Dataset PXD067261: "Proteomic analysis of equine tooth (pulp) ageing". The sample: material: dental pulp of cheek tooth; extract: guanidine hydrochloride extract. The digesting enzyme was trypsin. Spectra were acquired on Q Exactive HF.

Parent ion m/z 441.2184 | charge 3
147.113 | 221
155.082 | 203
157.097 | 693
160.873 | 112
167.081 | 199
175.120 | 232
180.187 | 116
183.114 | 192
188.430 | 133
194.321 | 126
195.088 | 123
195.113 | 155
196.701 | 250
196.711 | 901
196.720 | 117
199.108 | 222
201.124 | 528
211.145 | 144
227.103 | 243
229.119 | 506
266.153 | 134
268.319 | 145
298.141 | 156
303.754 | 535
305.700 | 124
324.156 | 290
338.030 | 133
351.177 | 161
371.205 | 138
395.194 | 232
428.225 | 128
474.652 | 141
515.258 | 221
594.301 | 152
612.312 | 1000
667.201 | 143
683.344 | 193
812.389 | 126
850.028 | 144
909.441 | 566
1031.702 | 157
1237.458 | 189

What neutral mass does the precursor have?
1320.633 Da, the result of (m/z minus 1.00728) times 3.

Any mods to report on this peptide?
Modifications to report: none.

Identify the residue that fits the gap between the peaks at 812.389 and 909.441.
Observed difference: 97.052. Matching residue: proline (P). Residue mass: 97.053.

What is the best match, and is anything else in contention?
LDSPPEAPSGHSK (confidence 99%)

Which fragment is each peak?
147.113 [y1]; 371.205 [y3]; 428.225 [y4]; 515.258 [y5]; 612.312 [y6]; 683.344 [y7]; 812.389 [y8]; 909.441 [y9]; 229.119 [b2]; 594.301 [y6-H2O]; 298.141 [b3-H2O]; 395.194 [b4-H2O]; 201.124 [a2]; 324.156 [internal PPE]

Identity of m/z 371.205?
m/z: 371.205 | Ion: y3 | Description: the last 3 residues (HSK), charge 1+

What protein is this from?
Pyrroline-5-carboxylate reductase (PYCR1, A0A3Q2HE24), residues 309 to 321.

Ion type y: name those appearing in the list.
y1, y3, y4, y5, y6, y7, y8 and y9.